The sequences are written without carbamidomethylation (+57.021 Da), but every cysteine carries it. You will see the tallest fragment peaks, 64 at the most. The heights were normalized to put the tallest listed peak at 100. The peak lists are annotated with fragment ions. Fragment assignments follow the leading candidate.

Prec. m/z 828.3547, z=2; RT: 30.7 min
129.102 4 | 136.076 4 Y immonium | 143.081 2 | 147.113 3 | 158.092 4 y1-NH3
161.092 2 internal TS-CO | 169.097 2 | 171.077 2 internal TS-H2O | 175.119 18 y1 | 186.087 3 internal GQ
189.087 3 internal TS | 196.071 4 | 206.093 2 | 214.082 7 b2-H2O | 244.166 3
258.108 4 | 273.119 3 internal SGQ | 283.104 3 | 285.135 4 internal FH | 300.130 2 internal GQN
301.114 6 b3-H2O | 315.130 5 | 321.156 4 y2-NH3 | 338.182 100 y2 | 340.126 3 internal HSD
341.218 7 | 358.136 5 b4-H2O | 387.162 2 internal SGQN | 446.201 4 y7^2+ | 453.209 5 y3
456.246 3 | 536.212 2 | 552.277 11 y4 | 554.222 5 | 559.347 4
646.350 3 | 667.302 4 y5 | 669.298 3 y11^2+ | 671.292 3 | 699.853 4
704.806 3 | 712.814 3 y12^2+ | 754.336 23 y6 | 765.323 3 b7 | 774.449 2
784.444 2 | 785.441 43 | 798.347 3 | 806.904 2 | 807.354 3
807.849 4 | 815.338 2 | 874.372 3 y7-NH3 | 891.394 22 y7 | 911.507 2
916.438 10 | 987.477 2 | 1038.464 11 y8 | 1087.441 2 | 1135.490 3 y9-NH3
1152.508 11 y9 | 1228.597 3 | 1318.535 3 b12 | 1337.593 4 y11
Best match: [Carbamyl]-STSGQNFHSDVDYR
Probability: 0.99
Mods: carbamylation on the N-terminus
Molecular formula: C68H98N22O27
Intensity explained: 66%
Cleavages seen: 11 of 13
From protein: OTU domain-containing protein 4 (OTUD4, Q01804)
Taxon: Homo sapiens
Observed mass: 1654.695 Da
Order not fixed by the main ion series: S1-T2, G4-Q5

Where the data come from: In terms of species, the sample is from Homo sapiens. Recorded for this sample: clinical group: histologically normal; time: adult; material: CD4+ T cells; extract: basic reversed-phase peptide fractionation; method: basic reversed-phase fractionation, LTQ Orbitrap Elite; fraction: 10. Ions fragmented via HCD.